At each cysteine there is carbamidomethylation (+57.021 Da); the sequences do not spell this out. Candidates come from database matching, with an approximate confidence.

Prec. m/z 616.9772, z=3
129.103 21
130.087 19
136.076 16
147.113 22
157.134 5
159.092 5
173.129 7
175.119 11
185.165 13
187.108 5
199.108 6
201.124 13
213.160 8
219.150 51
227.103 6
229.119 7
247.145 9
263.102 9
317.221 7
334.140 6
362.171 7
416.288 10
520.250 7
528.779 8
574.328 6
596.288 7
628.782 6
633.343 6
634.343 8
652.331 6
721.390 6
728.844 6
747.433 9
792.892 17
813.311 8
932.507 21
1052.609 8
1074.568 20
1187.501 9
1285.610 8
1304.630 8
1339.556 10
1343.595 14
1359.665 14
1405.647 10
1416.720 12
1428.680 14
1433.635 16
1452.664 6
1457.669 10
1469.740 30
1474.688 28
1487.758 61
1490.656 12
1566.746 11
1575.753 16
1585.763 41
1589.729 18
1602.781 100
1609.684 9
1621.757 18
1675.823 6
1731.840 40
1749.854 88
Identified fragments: y(1) at 147.113, y(3) at 317.221, y(4) at 416.288, y(12) at 1416.720, y(13) at 1487.758, y(14) at 1602.781, y(15) at 1749.854, b(2) at 247.145, b(3) at 362.171, b(7) at 813.311, b(12) at 1433.635, b(14) at 1589.729, y(1)-H2O at 129.103, y(1)-NH3 at 130.087, y(13)-H2O at 1469.740, y(14)-NH3 at 1585.763, y(14)-H2O^2 at 792.892, y(15)-H2O at 1731.840, a(2) at 219.150, a(12) at 1405.647, int(EV-CO) at 201.124, int(EV) at 229.119, int(FD) at 263.102, int(FDA) at 334.140
Top candidate: VFDALNDIHQLEVGIK with a calcium ion in place of two protons (+37.947 Da) (unlocalised) (good, 90%)
Organism: Sordaria macrospora

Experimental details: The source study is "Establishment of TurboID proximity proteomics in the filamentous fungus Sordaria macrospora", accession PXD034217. Sample: Sordaria macrospora. Conditions of this sample: material: mycelium; medium: Sordaria Westergaard's medium with 50 nM biotin and 40 mg/L arginine; time: 4 days growth; treatment: biotin boost 10 µM, 30 min; extract: biotin affinity purification (Strep-Tactin). Proteins were digested with trypsin. These spectra were measured on Q Exactive HF. The software merged each recognised isotope cluster into one peak at charge 1.